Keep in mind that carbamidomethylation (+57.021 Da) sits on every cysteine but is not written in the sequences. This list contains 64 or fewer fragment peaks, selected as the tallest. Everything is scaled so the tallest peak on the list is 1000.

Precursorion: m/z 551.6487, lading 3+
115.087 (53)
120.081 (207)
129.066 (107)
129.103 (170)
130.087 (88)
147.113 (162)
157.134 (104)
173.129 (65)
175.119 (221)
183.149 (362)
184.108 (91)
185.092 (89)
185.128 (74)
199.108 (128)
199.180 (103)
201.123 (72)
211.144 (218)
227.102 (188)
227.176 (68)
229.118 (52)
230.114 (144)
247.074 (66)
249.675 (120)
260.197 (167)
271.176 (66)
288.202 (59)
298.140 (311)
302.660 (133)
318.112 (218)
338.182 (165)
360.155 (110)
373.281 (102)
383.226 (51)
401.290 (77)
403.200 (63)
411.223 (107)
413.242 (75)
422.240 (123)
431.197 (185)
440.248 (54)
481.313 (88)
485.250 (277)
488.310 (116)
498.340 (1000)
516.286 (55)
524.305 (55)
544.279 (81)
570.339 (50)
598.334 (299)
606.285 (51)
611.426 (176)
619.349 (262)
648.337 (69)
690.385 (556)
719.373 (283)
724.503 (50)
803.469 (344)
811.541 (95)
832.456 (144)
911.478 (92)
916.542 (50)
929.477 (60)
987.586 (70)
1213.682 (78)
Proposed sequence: GATPIPEALLAMDLLK, 0.99
Mods: none
Formula: C75H129N17O22S
Theoretical neutral mass: 1651.9219 Da
Mass error: +1.4 ppm
Intensity explained: 42%
From protein: Cat eye syndrome critical region protein 5 (EmuJ_000771600, A0A068YD55)
Position in protein: 62-77
Matched peaks: b2 129.066, y1-H2O 129.103, y1-NH3 130.087, y1 147.113, b3 230.114, y2 260.197, int PEA 298.140, int AMD 318.112, y3 373.281, int ATPI 383.226, int IPEA 411.223, b5-H2O 422.240, int LAMD 431.197, b5 440.248, y4 488.310, int PEALL 524.305, y5 619.349, b7-H2O 648.337, y6 690.385, b8-H2O 719.373, y7 803.469, b9-H2O 832.456, y9 987.586, y11 1213.682

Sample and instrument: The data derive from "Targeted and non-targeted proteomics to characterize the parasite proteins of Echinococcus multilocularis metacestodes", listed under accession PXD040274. Taxon: Echinococcus multilocularis. Recorded for this sample: material: metacestode vesicle tissue; method: nanoLC C18, Q Exactive, data-dependent label-free. Enzyme: trypsin. The fragments were produced by HCD.